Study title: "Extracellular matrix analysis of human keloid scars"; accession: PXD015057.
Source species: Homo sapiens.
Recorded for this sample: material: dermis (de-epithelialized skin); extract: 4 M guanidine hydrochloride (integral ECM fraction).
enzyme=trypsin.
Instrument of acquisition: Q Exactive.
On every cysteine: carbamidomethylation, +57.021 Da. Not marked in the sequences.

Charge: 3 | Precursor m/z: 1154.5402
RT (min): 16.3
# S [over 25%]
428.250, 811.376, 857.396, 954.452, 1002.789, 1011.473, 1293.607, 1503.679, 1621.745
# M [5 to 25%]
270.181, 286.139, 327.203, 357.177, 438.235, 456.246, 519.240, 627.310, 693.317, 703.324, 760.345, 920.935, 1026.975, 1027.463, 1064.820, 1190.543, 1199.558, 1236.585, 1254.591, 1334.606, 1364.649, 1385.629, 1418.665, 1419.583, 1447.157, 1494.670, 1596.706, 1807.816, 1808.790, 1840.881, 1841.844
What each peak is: 270.181 [b3]; 286.139 [internal-VGE]; 327.203 [b4]; 428.250 [a5]; 438.235 [b5-H2O]; 456.246 [b5]; 519.240 [y5]; 703.324 [y7]; 760.345 [y8]; 811.376 [y18++]; 857.396 [y9]; 920.935 [b20++]; 954.452 [b11]; 1011.473 [y11]; 1064.820 [y35+++]; 1190.543 [y26++]; 1236.585 [y13]; 1254.591 [b28++]; 1293.607 [y14]; 1364.649 [y15]; 1418.665 [y31++]; 1447.157 [y32++]; 1494.670 [y33-H2O++]; 1503.679 [y33++]; 1596.706 [y35++]; 1621.745 [y18]; 1807.816 [y20]; 1840.881 [b20]
Best candidate: GLVGEP[Oxidation]GP[Oxidation]AGSKGESGNKGEP[Oxidation]GSAGPQGPPGPSGEEGK
Confidence in the match: very low, 35%
Other contenders: other, medium, 65%
Observed mass: 3460.599 Da